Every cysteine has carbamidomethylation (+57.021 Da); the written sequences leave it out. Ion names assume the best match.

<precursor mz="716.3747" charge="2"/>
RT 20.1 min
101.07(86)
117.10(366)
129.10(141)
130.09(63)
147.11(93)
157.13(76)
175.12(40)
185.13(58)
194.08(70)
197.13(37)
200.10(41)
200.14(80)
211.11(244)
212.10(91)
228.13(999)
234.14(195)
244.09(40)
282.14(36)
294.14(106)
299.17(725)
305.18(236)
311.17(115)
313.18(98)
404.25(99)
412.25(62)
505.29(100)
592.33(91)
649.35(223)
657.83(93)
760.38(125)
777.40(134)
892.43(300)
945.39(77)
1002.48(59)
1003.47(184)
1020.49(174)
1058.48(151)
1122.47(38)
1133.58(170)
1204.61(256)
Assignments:
101.07,immonium Q
129.10,y1-H2O
130.09,y1-NH3
147.11,y1
157.13,int. AL-CO
185.13,int. AL
200.10,int. QA
200.14,a2
211.11,b2-NH3
228.13,b2
234.14,y2
244.09,int. QD
282.14,b3-NH3
299.17,b3
305.18,y3
313.18,int. QAL
404.25,y4
412.25,b4
505.29,y5
592.33,y6
649.35,y7
657.83,y13-H2O++
760.38,y8-NH3
777.40,y8
892.43,y9
1002.48,y10-H2O
1003.47,y10-NH3
1020.49,y10
1133.58,y11
1204.61,y12
Candidate: VQALQDQGSTVASK, probability 99%
Modifications: none
Precursor error: -1.2 ppm
Intensity explained: 83%
Bond coverage: 12 of 13
Protein's organism: Phaeodactylum tricornutum
Precursor neutral mass: 1430.735 Da

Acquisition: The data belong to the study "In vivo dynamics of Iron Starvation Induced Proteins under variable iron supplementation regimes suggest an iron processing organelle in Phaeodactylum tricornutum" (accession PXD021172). Sample origin: Phaeodactylum tricornutum. Experimental condition: material: cells. The enzyme used for digestion was trypsin. The spectra were recorded on Q Exactive Plus.